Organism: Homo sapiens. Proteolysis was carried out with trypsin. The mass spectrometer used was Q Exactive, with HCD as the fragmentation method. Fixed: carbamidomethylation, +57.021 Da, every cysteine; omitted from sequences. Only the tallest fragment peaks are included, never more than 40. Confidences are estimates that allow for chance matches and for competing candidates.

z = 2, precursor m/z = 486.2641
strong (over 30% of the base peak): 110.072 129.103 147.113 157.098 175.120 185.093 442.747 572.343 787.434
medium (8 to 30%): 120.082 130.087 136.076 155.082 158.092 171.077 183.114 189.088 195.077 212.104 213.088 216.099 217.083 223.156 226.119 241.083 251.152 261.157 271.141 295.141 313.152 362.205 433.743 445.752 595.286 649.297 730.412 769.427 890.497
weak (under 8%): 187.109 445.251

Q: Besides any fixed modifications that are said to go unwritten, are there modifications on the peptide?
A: No, there is none to report.

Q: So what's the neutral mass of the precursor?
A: The value is 970.514 Da, the product of (m/z − 1.00728) and 2.

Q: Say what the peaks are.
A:
- 147.113: y1
- 261.157: y2
- 362.205: y3
- 572.343: y5
- 730.412: y7
- 787.434: y8
- 442.747: y9++
- 185.093: b2
- 129.103: y1-H2O
- 130.087: y1-NH3
- 769.427: y8-H2O
- 433.743: y9-H2O++
- 157.098: a2
- 155.082: int PG
- 212.104: int PGG
- 216.099: int TN
- 313.152: int PGGT

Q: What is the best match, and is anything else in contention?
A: SPGGTPLTNK
Confidence in the match: confident, 99%

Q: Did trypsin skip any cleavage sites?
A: It has none.

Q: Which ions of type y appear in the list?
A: y1, y2, y3, y5, y7, y8 and y9.

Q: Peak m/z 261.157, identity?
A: The ion y2 accounts for m/z 261.157: the last 2 residues (NK), charge 1+.